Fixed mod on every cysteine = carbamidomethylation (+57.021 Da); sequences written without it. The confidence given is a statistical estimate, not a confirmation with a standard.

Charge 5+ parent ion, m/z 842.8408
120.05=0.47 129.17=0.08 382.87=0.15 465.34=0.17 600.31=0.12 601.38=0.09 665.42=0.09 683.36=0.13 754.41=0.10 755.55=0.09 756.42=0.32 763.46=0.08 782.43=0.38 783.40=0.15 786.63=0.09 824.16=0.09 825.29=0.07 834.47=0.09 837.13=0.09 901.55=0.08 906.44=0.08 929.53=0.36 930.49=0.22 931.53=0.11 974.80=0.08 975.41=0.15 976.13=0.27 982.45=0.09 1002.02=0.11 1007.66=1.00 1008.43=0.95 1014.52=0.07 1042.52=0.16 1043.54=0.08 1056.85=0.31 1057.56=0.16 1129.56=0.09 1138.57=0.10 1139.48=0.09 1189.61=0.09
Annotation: y5 = 600.31, y6 = 763.46, y9 = 1138.57, y26^3+ = 975.41, y27^3+ = 1007.66, y28^3+ = 1056.85, b7 = 683.36, b8 = 782.43, b9 = 929.53, b9^2+ = 465.34, b11 = 1189.61, b7-18 = 665.42, a8 = 754.41, a9 = 901.55, a10 = 1014.52, a1 or y1-18 = 129.17, b10 or b19^2+ = 1042.52, imm. F = 120.05, b8 iso1 = 783.40, b9 iso1 = 930.49
Possible identities:
  RTVAAPSVFIFPPSDEQLKSGTASVVCLLNNFYPREAK selected as M+1 (prob. 40%)
  RTVAAPSVFIFPPSDEQ[Deamidated]LKSGTASVVCLLNNFYPREAK (prob. 15%)
  RTVAAPSVFIFPPSDEQLKSGTASVVCLLN[Deamidated]NFYPREAK (prob. 10%)
  RTVAAPSVFIFPPSDEQLKSGTASVVCLLNN[Deamidated]FYPREAK (prob. 10%)
  another sequence or form (prob. 25%)
Measured neutral mass: 4209.168 Da (M+1 peak)

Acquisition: The sample was sourced from Homo sapiens. Experimental condition: material: cerebrospinal fluid; clinical group: non-pregnant. The digestion used trypsin. Measured on Orbitrap Fusion Lumos (HCD). The fragment scans are low resolution (about ±0.5 m/z).